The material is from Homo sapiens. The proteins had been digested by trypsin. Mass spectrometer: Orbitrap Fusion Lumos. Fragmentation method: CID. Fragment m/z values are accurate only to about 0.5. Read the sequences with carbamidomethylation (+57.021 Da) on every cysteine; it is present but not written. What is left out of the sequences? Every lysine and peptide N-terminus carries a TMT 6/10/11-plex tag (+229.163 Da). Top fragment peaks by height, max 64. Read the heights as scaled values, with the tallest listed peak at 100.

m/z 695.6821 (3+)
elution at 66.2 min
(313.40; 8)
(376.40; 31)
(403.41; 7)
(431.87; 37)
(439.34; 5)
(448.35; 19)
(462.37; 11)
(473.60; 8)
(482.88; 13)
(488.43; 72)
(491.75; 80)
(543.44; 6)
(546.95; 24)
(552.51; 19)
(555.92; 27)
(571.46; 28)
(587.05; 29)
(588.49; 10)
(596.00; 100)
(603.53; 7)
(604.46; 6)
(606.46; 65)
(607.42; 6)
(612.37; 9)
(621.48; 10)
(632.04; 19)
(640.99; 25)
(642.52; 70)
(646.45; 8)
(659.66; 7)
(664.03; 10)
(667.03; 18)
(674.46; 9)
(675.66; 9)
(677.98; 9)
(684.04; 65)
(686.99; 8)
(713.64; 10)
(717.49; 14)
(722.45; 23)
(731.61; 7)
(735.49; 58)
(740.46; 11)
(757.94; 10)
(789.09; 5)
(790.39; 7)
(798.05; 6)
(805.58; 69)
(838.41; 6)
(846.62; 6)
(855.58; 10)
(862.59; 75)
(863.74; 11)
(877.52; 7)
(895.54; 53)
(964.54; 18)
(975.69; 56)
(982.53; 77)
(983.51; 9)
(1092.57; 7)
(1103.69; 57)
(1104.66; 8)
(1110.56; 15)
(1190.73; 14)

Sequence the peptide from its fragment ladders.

Since the precursor at m/z 695.6821 has charge 3+, its neutral mass is 2084.024 Da.

From the C-terminus, the y series, with water plus one proton (19.018) as its origin:
y1 376.40: +357.38 = K(+229.16)
y3 606.46: +230.06 = a gap that could be D + D, or E + T, or M + V
y4 735.49: +129.03 = E
y5 895.54: +160.05 = C(+57.02)
y6 982.53: +86.99 = S
y7 1110.56: +128.03 = Q
Difference between MH+ and the last y ion: 974.47 = residues left unassigned

Reading the b ions from the N-terminus, with a proton (1.007) as the start:
b(n) 571.46: +570.45 = residues left unassigned
b(n) 642.52: +71.06 = A
b(n) 805.58: +163.06 = Y
b(n) 862.59: +57.01 = G
b(n) 975.69: +113.10 = L/I
b(n) 1103.69: +128.00 = Q
b(n) 1190.73: +87.04 = S

What the steps support is [570.45 Da]AYGLQSCE[230.06 Da]K; they leave the rest open. L is written for L/I.

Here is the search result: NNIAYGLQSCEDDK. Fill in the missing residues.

570.45 = [+229.1629]-NNI (calculated 570.333)
230.06 = DD (calculated 230.054)
Whole peptide: calculated 2084.025 Da, measured 2084.024.

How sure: high
Labelled peaks:
596.00: b9^2
491.75: y6^2
982.53: y6
862.59: b6
488.43: b7^2
642.52: b4
805.58: b5
606.46: y3
735.49: y4
1103.69: b8
975.69: b7
895.54: y5
431.87: b6^2
376.40: y1
587.05: b9-18^2
571.46: b3
555.92: y7^2
640.99: y9^2
546.95: y7-18^2
722.45: y10^2
552.51: b8^2
632.04: y9-18^2
448.35: y5^2
964.54: y6-18
667.03: b10-18^2
1110.56: y7
1190.73: b9
717.49: y4-18
863.74: b6 M+1
740.46: b11^2
757.94: y11^2
588.49: y3-18
855.58: b13^2
713.64: y10-18^2
612.37: y8^2
983.51: y6 M+1
1104.66: b8 M+1
1092.57: y7-18
731.61: b11-18^2
403.41: b5^2
603.53: y8-18^2
877.52: y5-18
846.62: b13-18^2
607.42: y3 M+1
798.05: b12^2
789.09: b12-18^2